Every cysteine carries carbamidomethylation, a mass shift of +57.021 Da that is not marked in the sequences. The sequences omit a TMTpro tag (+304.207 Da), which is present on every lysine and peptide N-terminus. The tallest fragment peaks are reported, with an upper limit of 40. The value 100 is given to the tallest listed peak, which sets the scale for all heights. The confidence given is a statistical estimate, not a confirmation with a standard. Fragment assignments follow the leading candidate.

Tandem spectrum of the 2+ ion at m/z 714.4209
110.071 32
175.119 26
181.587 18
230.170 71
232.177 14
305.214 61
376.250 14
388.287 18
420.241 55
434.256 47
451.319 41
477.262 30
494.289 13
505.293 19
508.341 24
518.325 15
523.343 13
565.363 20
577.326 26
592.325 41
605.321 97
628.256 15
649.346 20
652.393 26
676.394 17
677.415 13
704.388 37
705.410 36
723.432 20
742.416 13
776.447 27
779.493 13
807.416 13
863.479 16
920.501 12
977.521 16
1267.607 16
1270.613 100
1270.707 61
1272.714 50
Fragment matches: 451.319 [y1 +K], 565.363 [y2 +N], 652.393 [y3 +S], 723.432 [y4 +A], 434.256 [b1 +E], 505.293 [b2 +A], 592.325 [b3 +S], 705.410 [b4 +L], 776.447 [b5 +A], 863.479 [b6 +S], 977.521 [b7 +N], 677.415 [a4], 305.214 [cleaved tag]
Top hit: EASLASNK (99%)
Modified residues: only the fixed ones
Precursor mass error: -0.3 ppm
Bonds covered: 7 of 7
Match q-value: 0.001
Protein: Proteoglycan 4 (Prg4, Q9JM99)
Residues: 270-277
Taxon: Mus musculus
Residues the ladder does not order: none
Likely co-fragmented peptide: SAGEGTLGK (2+), giving 508.341 [y2], 649.346 [b4], 779.493 [y5], 807.416 [b6], 920.501 [b7]

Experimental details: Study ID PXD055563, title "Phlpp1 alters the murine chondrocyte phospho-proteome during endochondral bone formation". The biological source of the sample is Mus musculus. Conditions of this sample: material: chondrocytes; extract: total protein (unenriched); fraction: 03. Protease: trypsin. The measurements were made on Orbitrap Fusion Lumos.